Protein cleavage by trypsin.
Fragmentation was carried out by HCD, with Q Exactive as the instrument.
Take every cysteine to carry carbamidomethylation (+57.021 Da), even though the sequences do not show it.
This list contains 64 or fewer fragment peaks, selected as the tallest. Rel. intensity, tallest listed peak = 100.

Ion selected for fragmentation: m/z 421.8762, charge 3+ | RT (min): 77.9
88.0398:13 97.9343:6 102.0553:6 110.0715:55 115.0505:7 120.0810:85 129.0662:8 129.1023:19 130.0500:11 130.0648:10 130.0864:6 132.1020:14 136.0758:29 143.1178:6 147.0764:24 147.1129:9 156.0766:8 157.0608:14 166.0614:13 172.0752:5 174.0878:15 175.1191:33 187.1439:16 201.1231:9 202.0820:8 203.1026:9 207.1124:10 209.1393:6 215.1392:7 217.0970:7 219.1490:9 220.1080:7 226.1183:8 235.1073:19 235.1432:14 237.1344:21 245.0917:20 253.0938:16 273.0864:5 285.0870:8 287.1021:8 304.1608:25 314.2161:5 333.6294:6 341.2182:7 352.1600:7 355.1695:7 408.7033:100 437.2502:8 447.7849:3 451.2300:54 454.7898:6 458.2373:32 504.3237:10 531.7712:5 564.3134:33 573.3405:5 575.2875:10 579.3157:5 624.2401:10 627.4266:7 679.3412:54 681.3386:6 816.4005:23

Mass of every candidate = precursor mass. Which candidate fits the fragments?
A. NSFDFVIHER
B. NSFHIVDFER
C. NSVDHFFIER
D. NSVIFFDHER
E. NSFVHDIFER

Answer: E

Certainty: 99%
Fragment ions:
175.1191 → y1 +R
304.1608 → y2 +E
451.2300 → y3 +F
226.1183 → y3^2
564.3134 → y4 +I
679.3412 → y5 +D
816.4005 → y6 +H
408.7033 → y6^2
458.2373 → y7^2 +V
531.7712 → y8^2 +F
575.2875 → y9^2 +S
202.0820 → b2 +NS
174.0878 → a2
207.1124 → int. SF-CO
209.1393 → int. VH-CO
217.0970 → int. SF-H2O
235.1073 → int. SF
237.1344 → int. VH
253.0938 → int. HD
352.1600 → int. VHD
88.0398 → immonium D
102.0553 → immonium E
110.0715 → immonium H
120.0810 → immonium F